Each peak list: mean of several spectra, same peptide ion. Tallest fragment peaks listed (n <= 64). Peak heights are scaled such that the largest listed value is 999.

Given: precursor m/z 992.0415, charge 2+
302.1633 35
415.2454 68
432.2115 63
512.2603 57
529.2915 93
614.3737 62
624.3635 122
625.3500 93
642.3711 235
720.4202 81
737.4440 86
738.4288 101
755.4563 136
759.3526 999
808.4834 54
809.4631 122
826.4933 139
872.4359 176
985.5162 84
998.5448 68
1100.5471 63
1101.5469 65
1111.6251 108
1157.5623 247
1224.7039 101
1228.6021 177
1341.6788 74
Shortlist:
1) STLLNLLAGDLIPTEGEAR	secure, 99%
Theoretical neutral mass: 1982.0684 Da
Matched intensity: 98%
Cleavages seen: 11 of 18
Order not fixed by the main ion series: S1-L3, P13-E15, G16-R19
Fragment annotation: 302.1633 = b3; 415.2454 = b4; 432.2115 = y4; 512.2603 = b5-NH3; 529.2915 = b5; 614.3737 = a6; 624.3635 = b6-H2O; 625.3500 = b6-NH3; 642.3711 = b6; 737.4440 = b7-H2O; 738.4288 = b7-NH3; 755.4563 = b7; 759.3526 = y7; 808.4834 = b8-H2O; 809.4631 = b8-NH3; 826.4933 = b8; 872.4359 = y8; 985.5162 = y9; 998.5448 = b10; 1100.5471 = y10; 1101.5469 = y10 isotope; 1111.6251 = b11; 1157.5623 = y11; 1224.7039 = b12; 1228.6021 = y12; 1341.6788 = y13

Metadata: Species: Zea mays. These are CID spectra.